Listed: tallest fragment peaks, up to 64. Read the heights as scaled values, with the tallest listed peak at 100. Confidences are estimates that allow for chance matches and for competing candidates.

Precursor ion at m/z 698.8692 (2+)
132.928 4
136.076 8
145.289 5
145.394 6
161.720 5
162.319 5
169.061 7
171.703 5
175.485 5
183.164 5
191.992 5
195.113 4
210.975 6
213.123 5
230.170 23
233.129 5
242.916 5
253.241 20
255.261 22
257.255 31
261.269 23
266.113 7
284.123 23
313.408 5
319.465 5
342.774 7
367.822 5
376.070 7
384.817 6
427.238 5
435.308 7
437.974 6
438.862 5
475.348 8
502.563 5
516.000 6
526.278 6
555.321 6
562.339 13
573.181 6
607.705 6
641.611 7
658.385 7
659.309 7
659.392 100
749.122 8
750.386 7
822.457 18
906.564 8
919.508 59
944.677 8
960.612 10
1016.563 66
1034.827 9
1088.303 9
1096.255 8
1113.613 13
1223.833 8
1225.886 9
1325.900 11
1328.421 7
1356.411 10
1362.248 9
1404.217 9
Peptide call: (ac)-SGPPPPYPGEK(tmt) - almost certain
PTMs: acetylation on the N-terminus and a TMT 6/10/11-plex tag on K11 | Calculated mass: 1395.7237 Da | Precursor mass error: +0.1 ppm | Explained intensity: 45% | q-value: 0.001 | Observed mass: 1395.724 Da | Order not shown by the fragments: S1-P3, G9-K11
Peaks accounted for: 136.076 [immonium Y], 169.061 [b2-H2O], 195.113 [int. PP], 230.170 [whole tag], 266.113 [b3-H2O], 284.123 [b3], 562.339 [y3], 659.392 [y4], 822.457 [y5], 919.508 [y6], 1016.563 [y7], 1113.613 [y8]

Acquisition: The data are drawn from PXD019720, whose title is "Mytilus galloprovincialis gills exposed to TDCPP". The sample under study is from Mytilus galloprovincialis. Recorded for this sample: run type: fraction series; material: gills; mixed conditions: control, solvent control (acetone) and TDCPP 10 µg/L at 7 and 28 days; extract: high pH reversed-phase peptide fraction; fraction: fraction 2. The protease used was trypsin. Instrument of acquisition: LTQ Orbitrap Elite.